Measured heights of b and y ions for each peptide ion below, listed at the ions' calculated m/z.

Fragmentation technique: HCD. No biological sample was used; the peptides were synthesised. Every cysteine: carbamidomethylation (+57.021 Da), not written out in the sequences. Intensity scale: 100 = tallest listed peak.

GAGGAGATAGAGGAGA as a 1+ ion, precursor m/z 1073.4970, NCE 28
243.109 : 19 (b4)
314.146 : 45 (b5)
371.167 : 40 (b6)
442.204 : 44 (b7)
460.215 : 54 (y7)
531.252 : 59 (y8)
543.252 : 99 (b8)
614.289 : 100 (b9)
632.300 : 82 (y9)
671.311 : 68 (b10)
742.348 : 46 (b11)
760.358 : 58 (y11)
799.369 : 31 (b12)
856.391 : 86 (b13)
927.428 : 65 (b14)
945.438 : 68 (y14)
984.449 : 87 (b15)

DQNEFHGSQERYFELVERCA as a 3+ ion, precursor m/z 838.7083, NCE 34
244.093 : 44 (b2)
250.086 : 5 (y2)
358.136 : 11 (b3)
406.187 : 11 (y3)
487.178 : 11 (b4)
535.229 : 4 (y4)
634.298 : 9 (y5)
671.832 : 7 (y10(2+))
736.354 : 5 (y11(2+))
747.382 : 13 (y6)
771.306 : 4 (b6)
800.383 : 7 (y12(2+))
843.899 : 10 (y13(2+))
872.410 : 100 (y14(2+))
876.424 : 5 (y7)
940.939 : 66 (y15(2+))
1014.473 : 38 (y16(2+))
1023.493 : 5 (y8)
1078.995 : 17 (y17(2+))
1136.016 : 19 (y18(2+))
1186.556 : 5 (y9)

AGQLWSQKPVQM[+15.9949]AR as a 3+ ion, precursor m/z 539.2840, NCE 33
129.066 : 25 (b2)
175.119 : 5 (y1)
246.156 : 3 (y2)
257.124 : 68 (b3)
261.129 : 1 (y4(2+))
359.189 : 12 (y6(2+))
370.208 : 11 (b4)
393.191 : 4 (y3)
423.237 : 17 (y7(2+))
487.266 : 5 (y8(2+))
521.250 : 11 (y4)
530.782 : 48 (y9(2+))
556.288 : 5 (b5)
620.318 : 6 (y5)
623.822 : 64 (y10(2+))
680.364 : 28 (y11(2+))
717.371 : 100 (y6)
744.393 : 2 (y12(2+))
771.378 : 1 (b7)
772.904 : 7 (y13(2+))
845.466 : 12 (y7)
899.473 : 1 (b8)
973.525 : 3 (y8)
1060.557 : 6 (y9)
1246.636 : 1 (y10)

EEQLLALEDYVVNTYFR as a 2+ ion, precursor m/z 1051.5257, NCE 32
175.119 : 33 (y1)
259.092 : 11 (b2)
387.151 : 60 (b3)
485.251 : 9 (y3)
500.235 : 17 (b4)
700.341 : 17 (y5)
799.410 : 29 (y6)
1061.542 : 56 (y8)
1176.568 : 54 (y9)
1305.611 : 87 (y10)
1418.695 : 62 (y11)
1489.732 : 100 (y12)
1602.816 : 17 (y13)

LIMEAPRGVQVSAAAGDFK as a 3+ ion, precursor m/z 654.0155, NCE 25
147.113 : 4 (y1)
227.175 : 28 (b2)
294.181 : 4 (y2)
466.230 : 2 (y4)
487.258 : 2 (b4)
537.267 : 3 (y5)
548.303 : 5 (b10(2+))
558.296 : 3 (b5)
575.299 : 2 (y12(2+))
608.304 : 3 (y6)
679.341 : 3 (y7)
701.875 : 16 (y14(2+))
737.394 : 16 (y15(2+))
747.909 : 3 (b15(2+))
766.373 : 8 (y8)
801.915 : 27 (y16(2+))
867.436 : 100 (y17(2+))
923.978 : 8 (y18(2+))

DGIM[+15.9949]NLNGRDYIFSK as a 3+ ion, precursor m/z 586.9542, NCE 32
147.113 : 29 (y1)
173.056 : 7 (b2)
234.145 : 42 (y2)
286.140 : 23 (b3)
381.213 : 30 (y3)
433.175 : 4 (b4)
493.259 : 13 (y8(2+))
494.297 : 5 (y4)
550.280 : 29 (y9(2+))
606.822 : 25 (y10(2+))
657.361 : 9 (y5)
663.844 : 63 (y11(2+))
737.361 : 100 (y12(2+))
793.903 : 7 (y13(2+))
822.414 : 3 (y14(2+))
985.510 : 2 (y8)
1099.553 : 7 (y9)
1212.637 : 3 (y10)

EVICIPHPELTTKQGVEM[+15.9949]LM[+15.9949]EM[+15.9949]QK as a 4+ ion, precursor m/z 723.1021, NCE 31
147.113 : 18 (y1)
229.118 : 63 (b2)
275.171 : 8 (y2)
422.207 : 8 (y3)
551.249 : 13 (y4)
680.993 : 19 (y17(3+))
686.301 : 11 (y11(2+))
698.285 : 19 (y5)
726.680 : 24 (y18(3+))
750.349 : 11 (y12(2+))
759.030 : 62 (y19(3+))
796.725 : 27 (y20(3+))
811.369 : 11 (y6)
823.401 : 10 (b21(3+))
850.069 : 88 (y21(3+))
851.396 : 23 (y14(2+))
887.763 : 49 (y22(3+))
907.938 : 10 (y15(2+))
1020.986 : 100 (y17(2+))
1087.447 : 13 (y8)
1089.516 : 11 (y18(2+))
1138.042 : 33 (y19(2+))
1194.584 : 12 (y20(2+))
1243.537 : 20 (y10)

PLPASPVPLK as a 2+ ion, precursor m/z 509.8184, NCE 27
147.113 : 2 (y1)
211.144 : 31 (b2)
260.197 : 1 (y2)
308.197 : 1 (b3)
357.250 : 11 (y3)
379.234 : 1 (b4)
404.750 : 97 (y8(2+))
461.292 : 5 (y9(2+))
466.266 : 1 (b5)
553.371 : 7 (y5)
640.403 : 12 (y6)
662.387 : 3 (b7)
711.440 : 7 (y7)
808.493 : 100 (y8)
921.577 : 2 (y9)